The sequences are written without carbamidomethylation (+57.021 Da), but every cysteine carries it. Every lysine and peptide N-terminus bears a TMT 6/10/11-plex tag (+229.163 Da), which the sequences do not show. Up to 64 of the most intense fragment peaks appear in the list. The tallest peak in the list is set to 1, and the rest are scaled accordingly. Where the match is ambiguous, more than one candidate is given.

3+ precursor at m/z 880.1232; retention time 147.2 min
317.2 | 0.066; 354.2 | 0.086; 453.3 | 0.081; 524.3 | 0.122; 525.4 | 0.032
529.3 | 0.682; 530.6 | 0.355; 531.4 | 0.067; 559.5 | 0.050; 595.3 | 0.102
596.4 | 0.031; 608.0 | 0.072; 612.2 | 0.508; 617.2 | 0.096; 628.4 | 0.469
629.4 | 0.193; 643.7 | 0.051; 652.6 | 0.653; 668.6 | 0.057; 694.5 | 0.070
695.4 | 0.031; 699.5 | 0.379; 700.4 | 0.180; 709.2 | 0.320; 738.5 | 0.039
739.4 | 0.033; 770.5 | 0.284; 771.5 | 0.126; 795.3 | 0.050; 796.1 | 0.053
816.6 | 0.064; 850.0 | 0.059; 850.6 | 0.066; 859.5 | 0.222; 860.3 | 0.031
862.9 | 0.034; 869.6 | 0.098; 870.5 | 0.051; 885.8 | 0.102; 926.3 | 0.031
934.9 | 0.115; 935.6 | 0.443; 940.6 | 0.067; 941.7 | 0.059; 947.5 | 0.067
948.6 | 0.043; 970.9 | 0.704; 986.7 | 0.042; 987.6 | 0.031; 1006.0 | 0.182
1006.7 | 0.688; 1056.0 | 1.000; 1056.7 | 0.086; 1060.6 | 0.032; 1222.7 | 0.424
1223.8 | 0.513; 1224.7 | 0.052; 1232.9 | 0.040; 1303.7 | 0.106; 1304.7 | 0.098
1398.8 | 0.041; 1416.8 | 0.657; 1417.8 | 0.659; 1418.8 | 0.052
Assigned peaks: 317.2 (y3); 529.3 (y5); 612.2 (y14(2+)); 628.4 (y6); 629.4 (y6 M+1); 652.6 (b11(2+)); 668.6 (y15(2+)); 699.5 (y7); 700.4 (y7 M+1); 770.5 (y8); 771.5 (y8 M+1); 850.0 (b16(2+)); 869.6 (y9); 870.5 (y9 M+1); 885.8 (b17(2+)); 934.9 (b18(2+)); 940.6 (y10); 947.5 (b7); 948.6 (b7 M+1); 970.9 (b19(2+)); 1006.0 (b20(2+)); 1056.0 (b21(2+)); 1060.6 (b8); 1222.7 (y14); 1223.8 (b25-H2O(2+)); 1303.7 (b11); 1304.7 (b11 M+1); 1398.8 (b12-H2O); 1416.8 (b12); 1417.8 (b12 M+1)
ID: VESTADDLGDALPGGAAVAAVPDAAR
P(correct): 90%
Alternative assignments: -
Molecular formula: C109[13C]4H185N30[15N]O41 | Precursor mass error: +1.1 ppm | Matched intensity: 70% | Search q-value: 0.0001 | From protein: Ribosomal oxygenase 1 (RIOX1, Q9H6W3) | Protein positions: 68-93 | Residues the ladder does not order: V1-D7, G9-A11, P13-A16, P22-D23, A24-R26

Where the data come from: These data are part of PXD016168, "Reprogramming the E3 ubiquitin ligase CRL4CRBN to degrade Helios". Sample from Homo sapiens. Experimental condition: run type: fraction series; strain: Jurkat; material: cells; health: T-cell acute lymphoblastic leukemia cell line; time: 4 hours; tmt channels: vehicle (DMSO) x3, ALV1 1 µM, ALV2 1 µM; fraction: 12. Protease: trypsin. Peptides were fragmented with CID and the spectra were recorded on Orbitrap Fusion Lumos. MS2 resolution: low (0.5 m/z tolerance).